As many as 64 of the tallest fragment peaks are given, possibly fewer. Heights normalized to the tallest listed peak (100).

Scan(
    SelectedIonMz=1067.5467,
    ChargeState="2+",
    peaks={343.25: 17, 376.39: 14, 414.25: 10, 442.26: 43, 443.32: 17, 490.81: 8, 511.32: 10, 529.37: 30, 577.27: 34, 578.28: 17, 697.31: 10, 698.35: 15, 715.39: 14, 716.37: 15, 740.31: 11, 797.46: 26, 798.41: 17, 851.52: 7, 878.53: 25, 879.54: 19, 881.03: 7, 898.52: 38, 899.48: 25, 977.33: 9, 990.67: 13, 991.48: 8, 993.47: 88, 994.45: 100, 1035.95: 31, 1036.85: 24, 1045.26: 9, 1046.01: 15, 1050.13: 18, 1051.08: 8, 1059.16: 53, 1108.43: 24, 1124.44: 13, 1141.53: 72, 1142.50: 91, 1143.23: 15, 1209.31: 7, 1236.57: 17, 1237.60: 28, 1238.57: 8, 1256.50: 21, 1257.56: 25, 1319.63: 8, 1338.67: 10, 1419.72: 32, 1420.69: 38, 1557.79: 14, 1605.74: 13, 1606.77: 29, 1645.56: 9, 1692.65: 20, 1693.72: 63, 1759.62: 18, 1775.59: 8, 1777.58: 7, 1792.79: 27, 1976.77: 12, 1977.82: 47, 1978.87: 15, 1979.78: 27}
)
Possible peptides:
* (tmt)-LVSWYDNETGYSNK(tmt) [0.99]
Modifications: a TMT 6/10/11-plex tag on the N-terminus and a TMT 6/10/11-plex tag on K14
Elemental formula: C91[13C]8H146N20[15N]2O30
Calculated monoisotopic mass: 2133.0784 Da
Error: +0.2 ppm
Explained intensity: 44%
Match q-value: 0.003
Identified fragments:
  343.25 b1
  376.39 y1
  414.25 a2
  442.26 b2
  443.32 b2 M+1
  511.32 b3-H2O
  529.37 b3
  577.27 y3
  578.28 y3 M+1
  697.31 b4-H2O
  698.35 b4-NH3
  715.39 b4
  740.31 y4
  797.46 y5
  798.41 y5 M+1
  878.53 b5
  898.52 y6
  899.48 y6 M+1
  993.47 b6
  1124.44 y8-NH3
  1141.53 y8
  1236.57 b8
  1256.50 y9
  1319.63 b9-H2O
  1419.72 y10
  1557.79 b11
  1605.74 y11
  1692.65 y12

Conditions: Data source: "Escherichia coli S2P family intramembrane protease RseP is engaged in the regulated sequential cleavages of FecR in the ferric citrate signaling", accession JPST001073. Biological source: Escherichia coli. Sample details: strain: K-12 ΔrseA ΔrseP (KK377); material: cells; extract: membrane fraction; medium: L broth with 0.4% glucose, 1 mM IPTG, 1 mM cAMP; time: mid-log phase; method: TMT 6-plex, SPS-MS3, Orbitrap Fusion Lumos, CID ion trap MS2; tmt channels: RseP wild type and RseP(E23Q) mutant, 3 replicates each. Digestion: trypsin. Low-resolution MS/MS; allow 0.5 m/z on fragment masses.